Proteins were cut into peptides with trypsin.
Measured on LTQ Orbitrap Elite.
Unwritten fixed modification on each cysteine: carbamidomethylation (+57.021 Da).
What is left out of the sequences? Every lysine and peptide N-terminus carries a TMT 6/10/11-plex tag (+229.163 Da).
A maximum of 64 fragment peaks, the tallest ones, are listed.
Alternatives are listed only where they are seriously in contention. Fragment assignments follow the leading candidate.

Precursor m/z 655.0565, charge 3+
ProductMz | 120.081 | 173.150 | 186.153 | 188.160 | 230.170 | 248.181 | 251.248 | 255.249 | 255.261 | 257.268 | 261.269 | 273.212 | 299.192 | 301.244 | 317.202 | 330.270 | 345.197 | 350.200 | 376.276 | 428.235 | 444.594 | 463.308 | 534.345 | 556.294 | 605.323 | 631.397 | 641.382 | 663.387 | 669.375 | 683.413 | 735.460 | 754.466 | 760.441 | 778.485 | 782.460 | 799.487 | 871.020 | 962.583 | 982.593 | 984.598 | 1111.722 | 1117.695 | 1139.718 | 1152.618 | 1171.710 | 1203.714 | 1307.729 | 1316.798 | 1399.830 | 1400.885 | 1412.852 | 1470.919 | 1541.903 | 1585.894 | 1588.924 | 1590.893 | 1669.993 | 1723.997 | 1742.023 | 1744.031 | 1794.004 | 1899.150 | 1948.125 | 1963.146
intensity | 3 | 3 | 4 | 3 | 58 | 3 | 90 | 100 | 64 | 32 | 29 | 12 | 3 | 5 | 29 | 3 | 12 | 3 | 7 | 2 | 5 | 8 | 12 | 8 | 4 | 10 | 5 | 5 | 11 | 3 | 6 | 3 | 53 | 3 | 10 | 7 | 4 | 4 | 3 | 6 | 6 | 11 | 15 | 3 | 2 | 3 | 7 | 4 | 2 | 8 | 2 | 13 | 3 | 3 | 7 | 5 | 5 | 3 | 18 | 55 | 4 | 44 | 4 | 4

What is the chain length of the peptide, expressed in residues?
The peptide has 12 residues.

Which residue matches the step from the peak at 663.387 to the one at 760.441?
Measured gap 97.054 versus residue mass 97.053: a match to proline (P).

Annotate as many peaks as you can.
intact tag at 230.17; a1+ at 317.20; b1+ at 345.20; y1+ at 376.28; b2-CH4SO+ at 428.24; y2+ at 463.31; y3+ at 534.35; b4-CH4SO+ at 556.29; y4+ at 663.39; b5-CH4SO+ at 669.38; y5+ at 760.44; b6-CH4SO+ at 782.46; y6+ at 1117.70; b7-CH4SO+ at 1139.72; b7+ at 1203.71; y9+ at 1400.89; parent+ at 1963.15

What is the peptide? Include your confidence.
DM(+15.99)AGLLKPEASK
Estimated probability: 0.99

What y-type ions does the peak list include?
y1, y2, y3, y4, y5, y6 and y9.